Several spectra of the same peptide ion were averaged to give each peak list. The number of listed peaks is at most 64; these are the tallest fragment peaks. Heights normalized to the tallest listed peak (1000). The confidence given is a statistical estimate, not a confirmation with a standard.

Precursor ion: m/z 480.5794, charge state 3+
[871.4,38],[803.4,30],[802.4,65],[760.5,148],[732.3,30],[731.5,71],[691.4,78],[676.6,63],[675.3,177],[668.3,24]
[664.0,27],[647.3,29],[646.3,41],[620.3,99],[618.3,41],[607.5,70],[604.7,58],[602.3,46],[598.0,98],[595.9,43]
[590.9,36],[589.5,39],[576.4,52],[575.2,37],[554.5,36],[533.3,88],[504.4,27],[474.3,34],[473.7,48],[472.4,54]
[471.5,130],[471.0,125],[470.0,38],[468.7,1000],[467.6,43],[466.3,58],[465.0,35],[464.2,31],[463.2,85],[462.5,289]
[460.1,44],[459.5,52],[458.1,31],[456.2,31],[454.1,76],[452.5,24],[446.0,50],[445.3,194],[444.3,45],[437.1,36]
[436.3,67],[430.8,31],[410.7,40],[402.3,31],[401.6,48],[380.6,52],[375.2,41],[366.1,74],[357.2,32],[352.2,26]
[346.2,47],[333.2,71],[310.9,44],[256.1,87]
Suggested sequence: EQQHLLASAETGR (99%)
Calculated mass: 1438.7165 Da | Intensity explained: 12% | Bonds covered: 4 of 12 | Organism: Rattus norvegicus | Order taken from the database: E1-L6, A9-E10, T11-R13
Peak assignments:
mz,ion
445.3,b8-H2O++ or y4-NH3
620.3,y6
533.3,y5
691.4,y7
333.2,y3
618.3,b5-H2O

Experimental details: Biological source: Rattus norvegicus. Spectra were acquired by CID fragmentation. Low-resolution MS/MS; allow 0.5 m/z on fragment masses.